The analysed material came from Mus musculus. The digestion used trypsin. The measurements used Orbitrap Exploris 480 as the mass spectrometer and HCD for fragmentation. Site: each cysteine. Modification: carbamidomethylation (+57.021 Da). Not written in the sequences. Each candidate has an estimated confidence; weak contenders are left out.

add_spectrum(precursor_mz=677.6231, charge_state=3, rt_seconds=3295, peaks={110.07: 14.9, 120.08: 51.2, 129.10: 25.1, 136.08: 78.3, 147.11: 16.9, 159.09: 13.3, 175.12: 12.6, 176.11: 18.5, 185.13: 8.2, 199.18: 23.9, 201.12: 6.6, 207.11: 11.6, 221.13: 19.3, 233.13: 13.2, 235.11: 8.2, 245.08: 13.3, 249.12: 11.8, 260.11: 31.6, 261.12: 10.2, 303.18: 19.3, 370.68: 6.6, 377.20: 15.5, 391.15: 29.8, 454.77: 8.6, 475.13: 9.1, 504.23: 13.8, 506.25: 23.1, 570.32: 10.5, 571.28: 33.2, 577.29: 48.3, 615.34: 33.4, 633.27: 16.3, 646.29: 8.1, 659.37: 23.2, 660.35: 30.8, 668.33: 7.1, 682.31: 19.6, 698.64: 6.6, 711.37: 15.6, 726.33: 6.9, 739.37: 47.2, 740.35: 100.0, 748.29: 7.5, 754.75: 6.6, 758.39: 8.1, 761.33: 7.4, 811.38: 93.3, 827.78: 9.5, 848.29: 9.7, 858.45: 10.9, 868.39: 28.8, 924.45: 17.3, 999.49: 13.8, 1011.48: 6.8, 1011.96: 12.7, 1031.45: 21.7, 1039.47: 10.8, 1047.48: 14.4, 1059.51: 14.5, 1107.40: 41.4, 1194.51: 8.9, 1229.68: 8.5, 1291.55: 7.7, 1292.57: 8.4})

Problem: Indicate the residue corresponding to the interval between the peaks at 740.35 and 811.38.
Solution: Here the gap is 71.03, a match for alanine (A) with its residue mass of 71.04.

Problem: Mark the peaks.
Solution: 740.35 -> y6, 811.38 -> y7, 136.08 -> imm Y, 577.29 -> y5, 1107.40 -> b9, 260.11 -> b2, 391.15 -> b3, 129.10 -> y1-H2O, 506.25 -> y4, 147.11 -> y1, 633.27 -> b5, 377.20 -> y3, 504.23 -> b4, 245.08 -> int ED, 207.11 -> int AY-CO, 475.13 -> int DEDD, 185.13 -> int LA, 235.11 -> int AY, 748.29 -> b6, 370.68 -> y6++

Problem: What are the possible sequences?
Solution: MQMLEDEDDLAYAETEK - secure

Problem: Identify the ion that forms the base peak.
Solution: Peak at m/z 740.35, assigned y6: the last 6 residues (YAETEK), charge 1+.

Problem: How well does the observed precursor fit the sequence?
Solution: Theory gives m/z 677.6238; the error is then -1.1 ppm.